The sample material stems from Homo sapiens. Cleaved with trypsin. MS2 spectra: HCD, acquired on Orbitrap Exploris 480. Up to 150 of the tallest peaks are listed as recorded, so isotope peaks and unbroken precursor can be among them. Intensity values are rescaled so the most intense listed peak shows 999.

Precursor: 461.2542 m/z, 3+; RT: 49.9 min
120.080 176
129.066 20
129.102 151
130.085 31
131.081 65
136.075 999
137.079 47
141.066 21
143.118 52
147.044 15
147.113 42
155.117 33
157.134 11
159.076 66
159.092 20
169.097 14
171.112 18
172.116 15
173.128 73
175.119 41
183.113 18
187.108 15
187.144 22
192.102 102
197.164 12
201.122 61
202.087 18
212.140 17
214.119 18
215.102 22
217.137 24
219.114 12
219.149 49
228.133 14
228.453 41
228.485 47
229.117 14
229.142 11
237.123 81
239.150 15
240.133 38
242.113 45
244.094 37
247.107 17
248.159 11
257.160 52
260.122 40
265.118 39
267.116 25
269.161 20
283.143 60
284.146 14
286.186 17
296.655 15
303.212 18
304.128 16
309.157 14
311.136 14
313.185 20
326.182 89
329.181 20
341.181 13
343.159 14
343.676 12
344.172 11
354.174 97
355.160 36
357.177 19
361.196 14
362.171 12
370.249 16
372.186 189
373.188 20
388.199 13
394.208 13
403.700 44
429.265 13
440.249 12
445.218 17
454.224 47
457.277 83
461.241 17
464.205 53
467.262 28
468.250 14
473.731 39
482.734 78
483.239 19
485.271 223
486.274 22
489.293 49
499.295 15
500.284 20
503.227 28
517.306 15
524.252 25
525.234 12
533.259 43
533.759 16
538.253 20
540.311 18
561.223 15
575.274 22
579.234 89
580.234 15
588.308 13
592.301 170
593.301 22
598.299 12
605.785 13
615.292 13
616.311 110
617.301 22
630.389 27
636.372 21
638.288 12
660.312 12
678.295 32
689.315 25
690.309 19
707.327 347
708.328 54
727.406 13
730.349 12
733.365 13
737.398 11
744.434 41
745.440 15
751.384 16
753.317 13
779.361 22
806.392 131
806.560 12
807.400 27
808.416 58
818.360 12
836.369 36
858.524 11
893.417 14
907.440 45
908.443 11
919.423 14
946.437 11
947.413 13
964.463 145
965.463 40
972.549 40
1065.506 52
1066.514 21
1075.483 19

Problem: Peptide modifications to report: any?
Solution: No, none to report.

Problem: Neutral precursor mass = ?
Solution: A neutral mass of 1380.741 Da follows from (m/z − 1.00728) × 3.

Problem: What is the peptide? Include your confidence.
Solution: YFVDINIQNKK
Confidence: 0.99
Alternatives: n/a

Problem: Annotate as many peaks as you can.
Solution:
* 120.080 = immonium F
* 129.102 = y1-H2O
* 130.085 = y1-NH3
* 136.075 = immonium Y
* 137.079 = immonium Y iso1
* 147.113 = y1
* 283.143 = a2
* 284.146 = a2 iso1
* 311.136 = b2
* 343.159 = internal-DIN
* 362.171 = internal-FVD
* 429.265 = y7++
* 499.295 = y4-H2O
* 500.284 = y4-NH3
* 517.306 = y4
* 525.234 = b4
* 630.389 = y5
* 727.406 = y6-NH3
* 744.434 = y6
* 745.440 = y6 iso1
* 972.549 = y8
Likely co-fragmented peptide: KGADIMYTGTVDCWRK (4+, m/z 461.73): b3 257.160, y2 303.212, b4 372.186, b5 485.271, y3 489.293, y4 592.301, b6 616.311, y5 707.327, y6 806.392, y7 907.440, y8 964.463, y9 1065.506